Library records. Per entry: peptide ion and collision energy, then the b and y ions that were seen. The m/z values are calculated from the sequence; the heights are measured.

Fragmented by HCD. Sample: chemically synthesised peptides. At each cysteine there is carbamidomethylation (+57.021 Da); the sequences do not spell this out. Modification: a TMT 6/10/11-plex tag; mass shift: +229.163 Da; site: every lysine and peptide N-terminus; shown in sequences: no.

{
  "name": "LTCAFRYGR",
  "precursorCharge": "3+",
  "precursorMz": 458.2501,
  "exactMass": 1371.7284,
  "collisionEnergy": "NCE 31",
  "peaks": [[175.119,67,"y1"],[198.106,3,"y3++"],[232.140,24,"y2"],[276.156,6,"y4++"],[343.254,36,"b1"],[349.690,9,"y5++"],[385.209,12,"y6++"],[395.204,90,"y3"],[444.302,62,"b2"],[465.224,12,"y7++"],[489.773,38,"b6++"],[515.748,60,"y8++"],[571.305,11,"b7++"],[599.816,50,"b8++"],[604.333,87,"b3"],[675.370,100,"b4"],[822.438,18,"b5"]]
}

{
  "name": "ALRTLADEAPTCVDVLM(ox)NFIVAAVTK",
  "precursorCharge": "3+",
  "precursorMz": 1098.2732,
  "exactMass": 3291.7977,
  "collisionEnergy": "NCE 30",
  "peaks": [[301.207,1,"b1"],[376.276,20,"y1"],[414.291,2,"b2"],[477.323,45,"y2"],[485.798,22,"b7++"],[550.319,4,"b8++"],[570.393,1,"b3"],[576.392,34,"y3"],[585.838,4,"b9++"],[634.364,2,"b10++"],[647.429,54,"y4"],[684.888,3,"b11++"],[718.466,90,"y5"],[764.903,13,"b12++"],[784.524,3,"b5"],[814.437,15,"b13++"],[817.534,95,"y6"],[855.561,3,"b6"],[871.951,100,"b14++"],[921.485,69,"b15++"],[930.619,56,"y7"],[970.588,18,"b7"],[978.027,54,"b16++"],[1051.545,37,"b17++"],[1062.076,5,"y17++"],[1099.631,11,"b8"],[1108.566,50,"b18++"],[1170.668,31,"b9"],[1182.100,81,"b19++"],[1191.730,29,"y9"],[1238.642,57,"b20++"],[1288.177,38,"b21++"],[1323.695,22,"b22++"],[1338.765,18,"y10"],[1359.214,11,"b23++"],[1368.768,4,"b11"],[1408.748,5,"b24++"],[1451.849,9,"y11"],[1459.272,2,"b25++"],[1550.918,5,"y12"],[1627.868,4,"b13"],[1665.945,3,"y13"],[1742.894,7,"b14"],[1841.963,5,"b15"],[1955.047,3,"b16"]]
}

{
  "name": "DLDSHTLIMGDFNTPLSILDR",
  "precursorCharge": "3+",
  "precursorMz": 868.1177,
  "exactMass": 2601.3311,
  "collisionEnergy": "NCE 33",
  "peaks": [[175.119,15,"y1"],[290.146,3,"y2"],[345.197,2,"b1"],[399.203,24,"b5++"],[403.230,5,"y3"],[449.727,100,"b6++"],[506.269,73,"b7++"],[516.314,3,"y4"],[562.811,51,"b8++"],[573.308,14,"b3"],[603.346,5,"y5"],[628.331,9,"b9++"],[656.842,3,"b10++"],[660.340,9,"b4"],[714.356,26,"b11++"],[787.890,6,"b12++"],[797.399,6,"b5"],[813.483,30,"y7"],[844.911,6,"b13++"],[895.435,5,"b14++"],[898.447,5,"b6"],[914.531,12,"y8"],[1011.531,7,"b7"],[1028.573,15,"y9"],[1124.615,4,"b8"],[1175.642,10,"y10"],[1290.669,7,"y11"],[1347.690,24,"y12"],[1478.731,19,"y13"],[1591.815,5,"y14"]]
}

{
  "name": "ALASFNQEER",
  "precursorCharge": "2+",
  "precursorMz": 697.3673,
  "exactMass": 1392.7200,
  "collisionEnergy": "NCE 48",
  "peaks": [[175.119,85,"y1"],[301.207,100,"b1"],[304.162,50,"y2"],[414.291,62,"b2"],[433.204,4,"y3"],[485.328,63,"b3"],[561.263,5,"y4"],[572.361,63,"b4"],[675.306,3,"y5"],[719.429,10,"b5"],[822.374,2,"y6"],[833.472,8,"b6"],[909.406,4,"y7"],[980.443,4,"y8"],[1093.527,3,"y9"]]
}

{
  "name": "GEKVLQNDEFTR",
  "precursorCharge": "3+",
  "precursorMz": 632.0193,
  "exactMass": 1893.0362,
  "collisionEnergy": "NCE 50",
  "peaks": [[175.119,100,"y1"],[276.167,16,"y2"],[287.192,23,"b1"],[387.250,43,"b3++"],[416.234,50,"b2"],[423.235,31,"y3"],[436.784,45,"b4++"],[493.326,25,"b5++"],[552.278,64,"y4"],[557.355,11,"b6++"],[614.377,7,"b7++"],[667.305,8,"y5"],[671.890,13,"b8++"],[773.492,9,"b3"],[781.348,7,"y6"],[872.561,4,"b4"],[909.406,6,"y7"],[985.645,2,"b5"],[1022.490,9,"y8"],[1121.559,3,"y9"]]
}

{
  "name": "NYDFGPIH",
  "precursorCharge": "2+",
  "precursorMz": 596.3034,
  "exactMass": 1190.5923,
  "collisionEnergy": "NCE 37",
  "peaks": [[156.077,100,"y1"],[269.161,3,"y2"],[344.213,12,"b1"],[366.214,5,"y3"],[423.235,4,"y4"],[507.276,10,"b2"],[570.303,4,"y5"],[622.303,84,"b3"],[769.372,21,"b4"],[826.393,90,"b5"],[923.446,16,"b6"],[1036.530,9,"b7"]]
}

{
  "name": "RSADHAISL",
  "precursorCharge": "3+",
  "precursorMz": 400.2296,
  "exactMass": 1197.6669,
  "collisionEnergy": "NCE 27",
  "peaks": [[110.071,2,"immonium H"],[132.102,11,"y1"],[219.134,22,"y2"],[330.187,19,"b4++"],[398.717,46,"b5++"],[434.235,100,"b6++"],[490.777,25,"b7++"],[534.293,10,"b8++"],[659.367,4,"b4"],[867.463,1,"b6"]]
}

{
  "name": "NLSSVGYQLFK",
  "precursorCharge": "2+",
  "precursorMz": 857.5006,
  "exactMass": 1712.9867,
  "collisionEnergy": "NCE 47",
  "peaks": [[344.213,100,"b1"],[376.276,30,"y1"],[457.297,30,"b2"],[523.344,16,"y2"],[544.329,31,"b3"],[631.361,25,"b4"],[636.428,6,"y3"],[730.430,8,"b5"],[764.487,2,"y4"],[787.451,15,"b6"],[950.514,4,"b7"],[984.572,1,"y6"],[1078.573,2,"b8"]]
}

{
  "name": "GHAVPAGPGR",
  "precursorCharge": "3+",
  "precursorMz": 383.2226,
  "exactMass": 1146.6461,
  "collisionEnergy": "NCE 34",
  "peaks": [[175.119,38,"y1"],[212.629,52,"b2++"],[229.130,5,"y5++"],[232.140,3,"y2"],[248.147,16,"b3++"],[277.656,16,"y6++"],[287.192,13,"b1"],[329.193,7,"y3"],[386.215,37,"y4"],[424.251,100,"b2"],[457.252,49,"y5"],[495.288,71,"b3"],[554.305,71,"y6"],[594.356,11,"b4"],[653.373,2,"y7"]]
}

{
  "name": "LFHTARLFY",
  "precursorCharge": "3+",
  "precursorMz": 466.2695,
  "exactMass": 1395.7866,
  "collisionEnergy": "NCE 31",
  "peaks": [[182.081,15,"y1"],[314.194,13,"b3++"],[329.150,4,"y2"],[343.254,40,"b1"],[364.718,7,"b4++"],[400.237,5,"b5++"],[454.243,5,"y7++"],[478.287,16,"b6++"],[490.323,100,"b2"],[534.829,7,"b7++"],[598.335,6,"y4"],[608.364,15,"b8++"],[627.382,6,"b3"],[669.372,37,"y5"],[770.420,72,"y6"],[907.478,3,"y7"]]
}

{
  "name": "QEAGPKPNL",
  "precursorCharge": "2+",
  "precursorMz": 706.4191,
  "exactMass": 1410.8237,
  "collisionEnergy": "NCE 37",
  "peaks": [[246.145,5,"y2"],[343.198,19,"y3"],[358.229,50,"b1"],[487.271,57,"b2"],[535.324,100,"b6++"],[558.308,37,"b3"],[583.850,3,"b7++"],[615.330,28,"b4"],[640.872,33,"b8++"],[700.456,4,"y4"],[797.508,15,"y5"],[854.530,23,"y6"],[925.567,16,"y7"],[1054.609,11,"y8"],[1069.641,5,"b6"]]
}